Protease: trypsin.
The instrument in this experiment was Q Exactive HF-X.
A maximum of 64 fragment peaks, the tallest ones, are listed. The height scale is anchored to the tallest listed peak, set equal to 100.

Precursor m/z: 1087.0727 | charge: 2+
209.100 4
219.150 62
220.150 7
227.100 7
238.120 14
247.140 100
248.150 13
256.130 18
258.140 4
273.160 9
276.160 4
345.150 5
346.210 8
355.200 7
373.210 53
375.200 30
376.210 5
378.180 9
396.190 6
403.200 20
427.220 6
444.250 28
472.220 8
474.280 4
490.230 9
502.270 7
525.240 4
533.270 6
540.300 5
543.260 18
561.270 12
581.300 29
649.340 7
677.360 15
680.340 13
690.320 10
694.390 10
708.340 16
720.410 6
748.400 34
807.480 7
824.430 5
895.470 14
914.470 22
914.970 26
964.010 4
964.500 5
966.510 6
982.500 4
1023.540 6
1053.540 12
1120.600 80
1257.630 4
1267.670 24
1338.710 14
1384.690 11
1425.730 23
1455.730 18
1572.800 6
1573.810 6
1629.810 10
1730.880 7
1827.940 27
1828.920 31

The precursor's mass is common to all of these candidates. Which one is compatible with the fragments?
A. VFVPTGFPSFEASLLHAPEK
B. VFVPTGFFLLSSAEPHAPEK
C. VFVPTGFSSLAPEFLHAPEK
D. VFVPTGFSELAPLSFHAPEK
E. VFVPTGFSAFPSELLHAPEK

E - VFVPTGFSAFPSELLHAPEK. The counts of b and y ions that match are 16 for A, 15 for B, 16 for C, 15 for D and 21 for E.

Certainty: 0.99
Peaks accounted for: 276.160: y2 +EK | 373.210: y3 +P | 444.250: y4 +A | 581.300: y5 +H | 694.390: y6 +L | 807.480: y7 +L | 1023.540: y9 +SE | 1120.600: y10 +P | 1267.670: y11 +F | 1338.710: y12 +A | 1425.730: y13 +S | 1572.800: y14 +F | 1629.810: y15 +G | 1730.880: y16 +T | 1827.940: y17 +P | 914.470: y17 2+ | 964.010: y18 2+ +V | 247.140: b2 +VF | 346.210: b3 +V | 748.400: b7 | 1053.540: b10 +SAF | 258.140: y2-H2O | 355.200: y3-H2O | 427.220: y4-NH3 | 677.360: y6-NH3 | 219.150: a2 | 720.410: a7 | 238.120: internal-PTG-H2O | 256.130: internal-PTG | 403.200: internal-PTGF | 490.230: internal-PTGFS | 540.300: internal-PSELL | 561.270: internal-PTGFSA | 914.970: y17 2+ isotope | 1573.810: y14 isotope